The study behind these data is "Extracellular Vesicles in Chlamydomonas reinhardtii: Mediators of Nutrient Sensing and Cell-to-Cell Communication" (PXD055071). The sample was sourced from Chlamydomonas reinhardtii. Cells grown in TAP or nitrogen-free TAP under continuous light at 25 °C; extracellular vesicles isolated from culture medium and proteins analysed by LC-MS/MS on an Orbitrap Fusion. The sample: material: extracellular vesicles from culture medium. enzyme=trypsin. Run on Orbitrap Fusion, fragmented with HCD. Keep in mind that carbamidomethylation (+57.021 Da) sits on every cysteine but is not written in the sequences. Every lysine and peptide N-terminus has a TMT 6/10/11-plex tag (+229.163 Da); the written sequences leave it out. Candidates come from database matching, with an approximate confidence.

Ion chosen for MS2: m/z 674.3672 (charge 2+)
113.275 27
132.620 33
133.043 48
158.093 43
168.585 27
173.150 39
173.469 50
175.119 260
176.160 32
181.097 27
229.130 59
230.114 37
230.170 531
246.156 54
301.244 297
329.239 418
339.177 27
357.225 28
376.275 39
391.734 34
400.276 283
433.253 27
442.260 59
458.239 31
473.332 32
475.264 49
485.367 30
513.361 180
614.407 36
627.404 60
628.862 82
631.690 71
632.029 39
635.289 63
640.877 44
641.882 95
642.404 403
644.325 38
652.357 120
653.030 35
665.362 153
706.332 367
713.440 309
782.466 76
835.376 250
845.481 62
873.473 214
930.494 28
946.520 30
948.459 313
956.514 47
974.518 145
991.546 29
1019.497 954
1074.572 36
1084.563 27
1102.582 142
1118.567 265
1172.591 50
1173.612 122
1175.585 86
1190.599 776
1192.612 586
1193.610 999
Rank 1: VALEACTQAR (99%)
Formula: C53[13C]4H99N16[15N]O18S; Calculated monoisotopic mass: 1346.7179 Da; Matched intensity: 60%; Backbone bonds with an ion: 9 of 9; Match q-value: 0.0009; Protein match: Ribulose bisphosphate carboxylase large chain (rbcL, P00877); Protein positions: 422-431; Taxon: Chlamydomonas reinhardtii; Residues the ladder does not order: none
Peak labels: y1 175.12 | y2 246.16 | y4 475.26 | y5 635.29 | y6 706.33 | y7 835.38 | y8 948.46 | y9 1019.50 | b1 329.24 | b2 400.28 | b3 513.36 | b4 642.40 | b5 713.44 | b6 873.47 | b7 974.52 | b8 1102.58 | b9 1173.61 | y1-NH3 158.09 | y2-NH3 229.13 | y4-NH3 458.24 | b7-H2O 956.51 | b8-H2O 1084.56 | a1 301.24 | a3 485.37 | a4 614.41 | a6 845.48 | a7 946.52 | precursor-H2O 2+ 665.36 | int(TQ) 230.11 | imm C(cam) 133.04 | tag ion 230.17